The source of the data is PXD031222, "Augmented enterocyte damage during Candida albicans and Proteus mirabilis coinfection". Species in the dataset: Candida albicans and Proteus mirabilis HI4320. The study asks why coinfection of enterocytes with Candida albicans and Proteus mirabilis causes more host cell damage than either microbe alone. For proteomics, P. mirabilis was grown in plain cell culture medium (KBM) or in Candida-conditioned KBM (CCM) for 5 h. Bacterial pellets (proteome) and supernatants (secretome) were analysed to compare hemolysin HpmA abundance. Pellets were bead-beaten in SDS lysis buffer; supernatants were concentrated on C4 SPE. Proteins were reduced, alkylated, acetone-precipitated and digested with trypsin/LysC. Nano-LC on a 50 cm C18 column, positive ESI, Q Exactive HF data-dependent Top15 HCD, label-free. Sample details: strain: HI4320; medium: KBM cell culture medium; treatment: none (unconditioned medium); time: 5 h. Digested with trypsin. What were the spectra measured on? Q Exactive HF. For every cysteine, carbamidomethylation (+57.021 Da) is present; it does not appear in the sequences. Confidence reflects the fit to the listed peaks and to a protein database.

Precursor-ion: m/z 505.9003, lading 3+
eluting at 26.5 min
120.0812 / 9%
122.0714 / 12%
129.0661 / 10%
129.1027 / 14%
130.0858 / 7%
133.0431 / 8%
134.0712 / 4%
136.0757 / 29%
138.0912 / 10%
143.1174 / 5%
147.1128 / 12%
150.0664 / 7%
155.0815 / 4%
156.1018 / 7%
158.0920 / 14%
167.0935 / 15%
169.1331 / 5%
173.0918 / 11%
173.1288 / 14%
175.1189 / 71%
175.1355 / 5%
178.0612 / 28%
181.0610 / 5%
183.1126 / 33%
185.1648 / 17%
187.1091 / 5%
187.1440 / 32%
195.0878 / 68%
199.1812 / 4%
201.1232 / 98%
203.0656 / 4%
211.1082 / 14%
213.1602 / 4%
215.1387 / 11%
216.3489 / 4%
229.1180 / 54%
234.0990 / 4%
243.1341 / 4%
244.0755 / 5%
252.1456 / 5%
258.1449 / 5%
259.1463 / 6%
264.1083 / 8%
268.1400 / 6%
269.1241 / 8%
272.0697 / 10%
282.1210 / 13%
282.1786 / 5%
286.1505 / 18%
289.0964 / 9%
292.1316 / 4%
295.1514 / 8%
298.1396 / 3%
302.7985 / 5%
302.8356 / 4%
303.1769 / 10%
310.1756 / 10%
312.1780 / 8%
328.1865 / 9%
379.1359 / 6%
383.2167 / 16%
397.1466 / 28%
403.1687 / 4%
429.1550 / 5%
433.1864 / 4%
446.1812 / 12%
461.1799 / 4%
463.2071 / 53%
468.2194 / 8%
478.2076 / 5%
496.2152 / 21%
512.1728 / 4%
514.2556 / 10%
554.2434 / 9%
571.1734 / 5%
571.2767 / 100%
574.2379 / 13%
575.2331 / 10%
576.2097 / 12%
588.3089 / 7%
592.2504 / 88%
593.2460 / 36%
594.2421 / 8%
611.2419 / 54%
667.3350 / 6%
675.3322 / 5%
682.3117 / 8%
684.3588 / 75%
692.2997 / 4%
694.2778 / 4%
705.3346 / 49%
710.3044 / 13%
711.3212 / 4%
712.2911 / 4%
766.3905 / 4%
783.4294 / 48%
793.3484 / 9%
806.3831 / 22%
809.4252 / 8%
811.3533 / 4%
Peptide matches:
- GHSDVDVTLECQR (99%)
Theoretical neutral mass: 1514.6784 Da
Precursor error: +0.5 ppm
Matched intensity: 39%
Neutral mass: 1514.679 Da
Order taken from the database: G1-H2
Assignments:
175.1189	y1+
303.1769	y2+
463.2071	y3+
592.2504	y4+
705.3346	y5+
806.3831	y6+
195.0878	b2+
282.1210	b3+
397.1466	b4+
496.2152	b5+
611.2419	b6+
710.3044	b7+
811.3533	b8+
158.0920	y1-NH3+
286.1505	y2-NH3+
446.1812	y3-NH3+
574.2379	y4-H2O+
264.1083	b3-H2O+
379.1359	b4-H2O+
478.2076	b5-H2O+
692.2997	b7-H2O+
793.3484	b8-H2O+
167.0935	a2+
468.2194	a5+
682.3117	a7+
133.0431	Imm-C(cam)